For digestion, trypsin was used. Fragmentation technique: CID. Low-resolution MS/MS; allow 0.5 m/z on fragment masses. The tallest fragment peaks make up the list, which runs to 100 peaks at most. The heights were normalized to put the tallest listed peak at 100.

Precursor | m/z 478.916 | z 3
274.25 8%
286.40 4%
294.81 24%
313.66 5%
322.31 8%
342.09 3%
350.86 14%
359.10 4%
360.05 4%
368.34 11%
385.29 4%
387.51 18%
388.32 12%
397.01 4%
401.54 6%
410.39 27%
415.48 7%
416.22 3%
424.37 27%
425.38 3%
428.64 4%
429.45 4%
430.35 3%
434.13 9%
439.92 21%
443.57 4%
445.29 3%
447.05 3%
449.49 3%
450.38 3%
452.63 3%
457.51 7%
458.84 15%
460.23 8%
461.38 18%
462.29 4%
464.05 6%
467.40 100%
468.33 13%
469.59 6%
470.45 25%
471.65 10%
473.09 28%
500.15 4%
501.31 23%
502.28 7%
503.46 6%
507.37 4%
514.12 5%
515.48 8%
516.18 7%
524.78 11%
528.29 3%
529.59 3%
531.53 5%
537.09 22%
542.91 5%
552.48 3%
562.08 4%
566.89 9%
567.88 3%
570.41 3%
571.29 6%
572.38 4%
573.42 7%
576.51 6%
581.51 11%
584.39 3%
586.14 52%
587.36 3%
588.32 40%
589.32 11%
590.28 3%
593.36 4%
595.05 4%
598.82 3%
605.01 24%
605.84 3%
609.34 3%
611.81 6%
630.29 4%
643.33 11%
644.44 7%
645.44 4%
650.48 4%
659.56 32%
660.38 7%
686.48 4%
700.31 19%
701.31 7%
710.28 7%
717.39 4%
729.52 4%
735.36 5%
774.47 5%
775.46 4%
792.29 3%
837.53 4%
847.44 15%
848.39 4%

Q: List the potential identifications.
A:
1. KGVDNEGFSNIRV, very high

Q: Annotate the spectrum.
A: 274.25 (y2); 294.81 (y5++); 322.31 (b6++); 350.86 (b7++); 368.34 (y6++); 424.37 (b8++); 458.84 (b9-H2O++); 461.38 (y8++); 467.40 (b9++); 473.09 (precursor-H2O+++); 501.31 (y4); 502.28 (y4 isotope); 524.78 (b10++); 566.89 (y10-H2O++); 581.51 (b11++); 588.32 (y5); 589.32 (y5 isotope); 643.33 (b6); 659.56 (b12++); 700.31 (b7); 701.31 (b7 isotope); 735.36 (y6); 847.44 (b8); 848.39 (b8 isotope)